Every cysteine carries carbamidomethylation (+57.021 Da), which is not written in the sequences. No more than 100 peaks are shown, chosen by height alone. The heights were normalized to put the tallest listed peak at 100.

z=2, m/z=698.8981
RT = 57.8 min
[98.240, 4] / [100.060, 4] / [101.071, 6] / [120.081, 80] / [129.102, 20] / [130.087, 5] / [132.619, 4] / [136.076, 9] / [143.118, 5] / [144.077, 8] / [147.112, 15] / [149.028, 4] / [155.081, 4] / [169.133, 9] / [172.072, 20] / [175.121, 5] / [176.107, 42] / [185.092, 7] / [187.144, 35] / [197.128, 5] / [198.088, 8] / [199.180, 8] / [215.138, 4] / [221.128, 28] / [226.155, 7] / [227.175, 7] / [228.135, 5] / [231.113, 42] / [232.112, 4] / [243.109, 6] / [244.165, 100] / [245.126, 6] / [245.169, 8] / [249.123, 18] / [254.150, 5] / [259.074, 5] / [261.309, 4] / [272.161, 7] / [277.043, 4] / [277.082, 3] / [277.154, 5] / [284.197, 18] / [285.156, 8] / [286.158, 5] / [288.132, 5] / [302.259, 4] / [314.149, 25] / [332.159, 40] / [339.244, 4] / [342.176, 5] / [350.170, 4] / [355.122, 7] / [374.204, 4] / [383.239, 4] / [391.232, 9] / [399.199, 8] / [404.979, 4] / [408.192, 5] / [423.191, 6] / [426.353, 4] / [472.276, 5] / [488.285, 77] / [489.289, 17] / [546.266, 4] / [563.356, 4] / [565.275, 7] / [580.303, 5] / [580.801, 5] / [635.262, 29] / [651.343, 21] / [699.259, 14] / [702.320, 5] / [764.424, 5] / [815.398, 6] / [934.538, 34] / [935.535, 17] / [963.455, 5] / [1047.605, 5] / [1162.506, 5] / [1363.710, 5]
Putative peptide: FTTIGLLYPFPK
Assignment confidence: 0.99
Modified residues: none | Chemical formula: C71H105N13O16 | Organism: Homo sapiens | Precursor neutral mass: 1395.782 Da
Peak assignments:
120.081: immonium F
129.102: y1-H2O+
130.087: y1-NH3+
136.076: immonium Y
147.112: y1+
187.144: int TI-CO
197.128: int TI-H2O
199.180: int LL-CO
215.138: int TI
221.128: a2+
226.155: y2-H2O+
227.175: int LL
231.113: b2-H2O+
244.165: y2+
245.126: int PF
245.169: y2+ M+1
249.123: b2+
254.150: int TIG-H2O
272.161: int TIG
277.154: int LY
284.197: int IGL
332.159: b3-H2O+
350.170: b3+
374.204: y3-NH3+
391.232: y3+
408.192: int YPF
488.285: y4+
489.289: y4+ M+1
651.343: y5+
764.424: y6+
934.538: y8+
935.535: y8+ M+1

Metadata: Sample species: Homo sapiens. Sample details: material: lung tissue; clinical group: lung squamous cell carcinoma tumor; method: label-free LC-MS/MS, Q Exactive, basic reversed-phase fractionation; fraction: bRPLC fraction 02. Precursors were fragmented using HCD.